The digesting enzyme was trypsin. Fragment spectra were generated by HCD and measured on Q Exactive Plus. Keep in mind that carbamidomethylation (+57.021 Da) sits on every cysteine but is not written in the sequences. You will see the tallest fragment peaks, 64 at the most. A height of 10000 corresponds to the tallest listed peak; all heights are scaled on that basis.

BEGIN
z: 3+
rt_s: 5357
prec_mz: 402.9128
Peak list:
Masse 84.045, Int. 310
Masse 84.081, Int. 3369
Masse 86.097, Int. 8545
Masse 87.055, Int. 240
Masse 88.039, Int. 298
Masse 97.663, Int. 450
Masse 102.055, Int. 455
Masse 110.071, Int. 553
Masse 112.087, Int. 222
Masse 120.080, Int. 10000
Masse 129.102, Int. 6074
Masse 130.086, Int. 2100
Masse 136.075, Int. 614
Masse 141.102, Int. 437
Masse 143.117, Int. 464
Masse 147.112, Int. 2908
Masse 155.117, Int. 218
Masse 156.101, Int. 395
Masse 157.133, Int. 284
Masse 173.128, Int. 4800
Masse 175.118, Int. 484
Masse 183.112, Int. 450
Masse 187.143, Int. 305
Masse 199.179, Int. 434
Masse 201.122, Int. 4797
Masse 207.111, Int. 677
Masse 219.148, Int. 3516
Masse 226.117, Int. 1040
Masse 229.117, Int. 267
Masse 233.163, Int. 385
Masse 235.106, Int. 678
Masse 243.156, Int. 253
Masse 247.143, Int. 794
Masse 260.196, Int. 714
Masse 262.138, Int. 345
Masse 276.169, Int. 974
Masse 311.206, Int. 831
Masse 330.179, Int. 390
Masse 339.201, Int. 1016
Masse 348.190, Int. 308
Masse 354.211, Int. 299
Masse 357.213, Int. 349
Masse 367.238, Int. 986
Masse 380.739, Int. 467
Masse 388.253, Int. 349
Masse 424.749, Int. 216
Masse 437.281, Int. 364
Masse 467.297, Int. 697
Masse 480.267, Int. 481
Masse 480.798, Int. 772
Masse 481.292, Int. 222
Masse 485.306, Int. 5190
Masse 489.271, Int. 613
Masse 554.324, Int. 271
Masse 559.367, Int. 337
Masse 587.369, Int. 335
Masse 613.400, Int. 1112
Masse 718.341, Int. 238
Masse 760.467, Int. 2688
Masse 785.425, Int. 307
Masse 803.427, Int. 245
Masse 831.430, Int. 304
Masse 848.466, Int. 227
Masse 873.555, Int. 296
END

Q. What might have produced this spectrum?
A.
- VFSIFKPGALK (99%)

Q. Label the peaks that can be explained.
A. 147.112 y1, 260.196 y2, 388.253 y4, 485.306 y5, 243.156 y5²⁺, 613.400 y6, 760.467 y7, 380.739 y7²⁺, 873.555 y8, 437.281 y8²⁺, 480.798 y9²⁺, 554.324 y10²⁺, 247.143 b2, 129.102 y1-H2O, 130.086 y1-NH3, 219.148 a2, 173.128 int. SI-CO, 183.112 int. SI-H2O, 201.122 int. SI, 207.111 int. FS-CO, 226.117 int. PGA, 235.106 int. FS, 276.169 int. FK, 330.179 int. FSI-H2O, 339.201 int. PGAL, 348.190 int. FSI, 354.211 int. KPGA, 84.081 Imm-K-NH3, 86.097 Imm-L/I, 120.080 Imm-F

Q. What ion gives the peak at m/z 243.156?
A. It is y5²⁺ at m/z 243.156: the last 5 residues (PGALK), charge 2+.